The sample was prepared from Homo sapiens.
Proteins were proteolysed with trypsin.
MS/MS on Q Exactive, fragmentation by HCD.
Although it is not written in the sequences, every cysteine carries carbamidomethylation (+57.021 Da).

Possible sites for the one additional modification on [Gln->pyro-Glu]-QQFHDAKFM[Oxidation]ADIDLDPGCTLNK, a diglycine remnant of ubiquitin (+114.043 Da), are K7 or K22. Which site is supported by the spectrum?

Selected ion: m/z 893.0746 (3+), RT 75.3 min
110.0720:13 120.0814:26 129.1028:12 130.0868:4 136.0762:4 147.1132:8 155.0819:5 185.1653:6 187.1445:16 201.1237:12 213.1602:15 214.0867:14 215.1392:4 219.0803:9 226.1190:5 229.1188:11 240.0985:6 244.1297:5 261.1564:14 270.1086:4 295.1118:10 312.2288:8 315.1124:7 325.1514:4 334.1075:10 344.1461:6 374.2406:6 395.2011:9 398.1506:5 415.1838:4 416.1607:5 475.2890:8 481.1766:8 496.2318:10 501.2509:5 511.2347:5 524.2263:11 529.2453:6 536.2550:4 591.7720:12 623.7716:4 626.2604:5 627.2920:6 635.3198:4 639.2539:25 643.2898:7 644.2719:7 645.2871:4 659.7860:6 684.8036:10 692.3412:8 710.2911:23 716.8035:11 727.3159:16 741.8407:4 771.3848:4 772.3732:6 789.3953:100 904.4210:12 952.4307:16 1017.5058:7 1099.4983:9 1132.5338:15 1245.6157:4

When tested against y7 at 789.3953, b7 at 952.4307 and y10 at 1132.5338, the placement at K7 holds and the placement at K22 does not. The location is K7: [Gln->pyro-Glu]-QQFHDAK[GG]FM[Oxidation]ADIDLDPGCTLNK.

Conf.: 0.99
Fragment ions:
ion	m/z
y1	147.1132
y2	261.1564
y3	374.2406
y4	475.2890
y5	635.3198
y6	692.3412
y7	789.3953
y7²⁺	395.2011
y8	904.4210
y9	1017.5058
y10	1132.5338
y11	1245.6157
b2	240.0985
b4	524.2263
b5	639.2539
b6	710.2911
b7	952.4307
b8	1099.4983
b9²⁺	623.7716
b11²⁺	716.8035
y1-H2O	129.1028
y1-NH3	130.0868
y2-NH3	244.1297
y7-H2O	771.3848
y7-NH3	772.3732
a4	496.2318
int(PG)	155.0819
int(TL-CO)	187.1445
int(DI-CO)	201.1237
int(TL)	215.1392
int(M[Oxidation]A)	219.0803
int(DI)	229.1188
int(DPG)	270.1086
int(FM[Oxidation])	295.1118
int(PGC)	315.1124
int(M[Oxidation]AD)	334.1075
int(DID)	344.1461
int(ADID)	415.1838
int(PGCT)	416.1607
int(FM[Oxidation]AD)	481.1766
int(PGCTL)	529.2453
int(PGCTLN)	643.2898
H immonium	110.0720
F immonium	120.0814